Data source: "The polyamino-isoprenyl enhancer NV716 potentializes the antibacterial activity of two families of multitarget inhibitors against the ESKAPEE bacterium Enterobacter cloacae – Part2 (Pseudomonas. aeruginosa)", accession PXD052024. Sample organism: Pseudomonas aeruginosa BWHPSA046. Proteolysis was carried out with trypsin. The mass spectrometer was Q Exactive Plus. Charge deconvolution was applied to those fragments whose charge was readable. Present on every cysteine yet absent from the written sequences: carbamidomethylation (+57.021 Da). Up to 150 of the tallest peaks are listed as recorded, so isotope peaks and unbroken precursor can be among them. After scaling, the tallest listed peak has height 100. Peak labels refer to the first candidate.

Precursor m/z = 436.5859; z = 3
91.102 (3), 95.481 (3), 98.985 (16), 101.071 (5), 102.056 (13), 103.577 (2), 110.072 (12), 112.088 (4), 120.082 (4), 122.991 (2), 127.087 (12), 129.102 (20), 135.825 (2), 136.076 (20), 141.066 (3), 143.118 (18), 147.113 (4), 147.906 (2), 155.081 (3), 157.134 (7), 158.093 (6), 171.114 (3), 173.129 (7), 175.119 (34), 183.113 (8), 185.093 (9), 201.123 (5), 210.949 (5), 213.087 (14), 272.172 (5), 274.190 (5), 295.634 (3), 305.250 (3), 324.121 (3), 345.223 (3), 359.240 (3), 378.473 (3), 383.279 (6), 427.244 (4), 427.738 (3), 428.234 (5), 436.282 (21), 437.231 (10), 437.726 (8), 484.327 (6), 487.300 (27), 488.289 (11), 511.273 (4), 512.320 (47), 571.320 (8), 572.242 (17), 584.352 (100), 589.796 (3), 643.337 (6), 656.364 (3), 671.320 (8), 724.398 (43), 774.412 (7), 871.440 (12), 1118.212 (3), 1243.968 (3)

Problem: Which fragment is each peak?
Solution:
175.119 → y1
272.172 → y2
487.300 → y4
584.352 → y5
383.279 → b3
512.320 → b4
724.398 → b6
158.093 → y1-NH3
511.273 → y9-NH3++
127.087 → b2-NH3++
484.327 → a4
185.093 → internal PS
213.087 → internal PD
102.056 → immonium E
112.088 → immonium R-NH3

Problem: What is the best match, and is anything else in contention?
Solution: RLIEPDPSKPR
Chance of being right: 99%
Close rivals: none found